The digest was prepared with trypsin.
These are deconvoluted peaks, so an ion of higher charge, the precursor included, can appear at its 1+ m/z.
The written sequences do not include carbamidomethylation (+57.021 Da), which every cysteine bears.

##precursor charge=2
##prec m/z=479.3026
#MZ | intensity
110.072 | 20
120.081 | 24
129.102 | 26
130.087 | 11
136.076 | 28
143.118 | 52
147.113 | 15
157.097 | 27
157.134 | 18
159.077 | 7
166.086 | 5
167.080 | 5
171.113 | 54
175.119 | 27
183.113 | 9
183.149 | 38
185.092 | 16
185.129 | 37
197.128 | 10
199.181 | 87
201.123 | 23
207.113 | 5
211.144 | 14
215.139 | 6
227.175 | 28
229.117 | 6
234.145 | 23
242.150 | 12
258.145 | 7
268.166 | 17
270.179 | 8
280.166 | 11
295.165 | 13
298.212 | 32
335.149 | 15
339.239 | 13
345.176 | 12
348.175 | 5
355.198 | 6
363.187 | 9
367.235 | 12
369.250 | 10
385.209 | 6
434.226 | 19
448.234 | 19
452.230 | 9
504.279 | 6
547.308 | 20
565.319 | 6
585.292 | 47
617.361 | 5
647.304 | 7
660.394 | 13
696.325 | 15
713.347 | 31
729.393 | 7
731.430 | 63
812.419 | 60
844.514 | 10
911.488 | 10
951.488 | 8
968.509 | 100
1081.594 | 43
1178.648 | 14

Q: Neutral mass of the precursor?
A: By the relation M = (m/z − 1.00728) × 2, M is 956.591 Da.

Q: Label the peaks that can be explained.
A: 147.113 y1 +K, 234.145 y2 +S, 363.187 y3 +E, 434.226 y4 +A, 547.308 y5 +L, 660.394 y6 +L, 731.430 y7 +A, 844.514 y8 +I, 227.175 b2 +II, 298.212 b3 +A, 129.102 y1-H2O, 130.087 y1-NH3, 345.176 y3-H2O, 199.181 a2, 369.250 internal ALLA

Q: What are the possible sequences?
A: IIALLAESK
Assignment confidence: very high, 99%
Not ruled out: -

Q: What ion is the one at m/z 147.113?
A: The ion observed at m/z 147.113 is y1. It represents the last residue (K), charge 1+.

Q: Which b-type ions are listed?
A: b2 and b3.

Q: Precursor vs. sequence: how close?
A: By calculation the m/z is 479.3026, which means an error of 0.0 ppm.